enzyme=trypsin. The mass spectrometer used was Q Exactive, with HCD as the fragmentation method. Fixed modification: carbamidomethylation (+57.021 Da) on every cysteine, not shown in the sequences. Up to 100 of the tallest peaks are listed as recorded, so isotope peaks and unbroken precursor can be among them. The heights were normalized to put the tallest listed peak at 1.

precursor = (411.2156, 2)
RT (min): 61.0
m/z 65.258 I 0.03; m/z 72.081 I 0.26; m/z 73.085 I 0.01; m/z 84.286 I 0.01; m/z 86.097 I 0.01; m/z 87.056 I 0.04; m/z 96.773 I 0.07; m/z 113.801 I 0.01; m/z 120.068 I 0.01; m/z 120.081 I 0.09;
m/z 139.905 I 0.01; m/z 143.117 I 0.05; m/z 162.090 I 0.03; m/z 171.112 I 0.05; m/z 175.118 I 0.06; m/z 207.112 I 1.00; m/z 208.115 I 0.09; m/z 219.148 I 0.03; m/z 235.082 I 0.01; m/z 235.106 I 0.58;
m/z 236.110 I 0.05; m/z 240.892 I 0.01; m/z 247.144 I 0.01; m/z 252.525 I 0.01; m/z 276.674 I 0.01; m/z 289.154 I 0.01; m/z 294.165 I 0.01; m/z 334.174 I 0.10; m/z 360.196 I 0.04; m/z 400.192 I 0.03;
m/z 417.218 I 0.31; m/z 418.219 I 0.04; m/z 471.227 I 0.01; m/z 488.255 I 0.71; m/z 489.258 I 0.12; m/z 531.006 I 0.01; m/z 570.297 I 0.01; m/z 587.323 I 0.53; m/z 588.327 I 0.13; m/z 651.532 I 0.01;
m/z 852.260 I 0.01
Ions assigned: 175.12 y1+ | 360.20 y3+ | 417.22 y4+ | 488.26 y5+ | 587.32 y6+ | 294.17 y6++ | 235.11 b2+ | 334.17 b3+ | 400.19 y4-NH3+ | 471.23 y5-NH3+ | 570.30 y6-NH3+ | 207.11 a2+ | 143.12 VA-CO internal | 171.11 VA internal | 219.15 FV-CO internal | 247.14 FV internal | 72.08 imm. V | 120.08 imm. F | 73.09 imm. V isotope | 208.12 a2+ isotope | 236.11 b2+ isotope | 418.22 y4+ isotope | 489.26 y5+ isotope | 588.33 y6+ isotope
ID: SFVAGGQR (prob. 99%)
Mods: none
Elemental formula: C35H56N12O11
Mass error: -3.0 ppm
Matched intensity: 94%
Cleavages seen: 5 of 7
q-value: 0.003
Order not fixed by the main ion series: S1-F2, G6-Q7